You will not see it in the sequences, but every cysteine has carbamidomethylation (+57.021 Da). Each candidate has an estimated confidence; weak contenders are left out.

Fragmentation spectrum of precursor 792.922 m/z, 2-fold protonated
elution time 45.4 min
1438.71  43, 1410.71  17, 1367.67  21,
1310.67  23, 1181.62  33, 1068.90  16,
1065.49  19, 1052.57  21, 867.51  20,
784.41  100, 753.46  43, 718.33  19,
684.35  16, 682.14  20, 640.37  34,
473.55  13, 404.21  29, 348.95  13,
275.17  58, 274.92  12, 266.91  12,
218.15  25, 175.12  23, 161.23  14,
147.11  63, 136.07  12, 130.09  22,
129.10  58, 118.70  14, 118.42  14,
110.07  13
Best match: RLEQILNGQEEGAK
How sure: very strong, 99%
Also possible: -
PTMs: none; Formula: C66H113N21O24; Intensity explained: 77%; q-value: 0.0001; Protein: RNA helicase (AXG93_1200s1790, A0A176WJI7); Protein positions: 464-477; Protein's organism: Marchantia polymorpha; Residues whose order the peaks leave open: R1-I5, G8-Q9
Peak annotations:
1438.71  43 b13+, 1410.71  17 y13-H2O+, 1367.67  21 b12+,
1310.67  23 b11+, 1181.62  33 b10+, 1068.90  16 unknown,
1065.49  19 unknown, 1052.57  21 b9+, 867.51  20 b7+,
784.41  100 precursor-NH3++, 753.46  43 b6+, 718.33  19 y7+,
684.35  16 b12++, 682.14  20 unknown, 640.37  34 b5+,
473.55  13 unknown, 404.21  29 y4+, 348.95  13 unknown,
275.17  58 y3+, 274.92  12 unknown, 266.91  12 unknown,
218.15  25 y2+, 175.12  23 unknown, 161.23  14 unknown,
147.11  63 y1+, 136.07  12 unknown, 130.09  22 y1-NH3+,
129.10  58 y1-H2O+, 118.70  14 unknown, 118.42  14 unknown,
110.07  13 unknown

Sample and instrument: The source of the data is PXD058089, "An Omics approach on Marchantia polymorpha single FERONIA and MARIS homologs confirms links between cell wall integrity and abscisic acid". The sample was prepared from Marchantia polymorpha. Experimental condition: run type: fraction series; material: thallus with rhizoids; pooled conditions: Tak-1, Tak-2, Mpfer-1, Mpmri-1; extract: strong cation exchange fractionation; fraction: SCX fraction 8. Digestion protease: trypsin. For these measurements the instrument was Q Exactive Plus and fragmentation was done by HCD.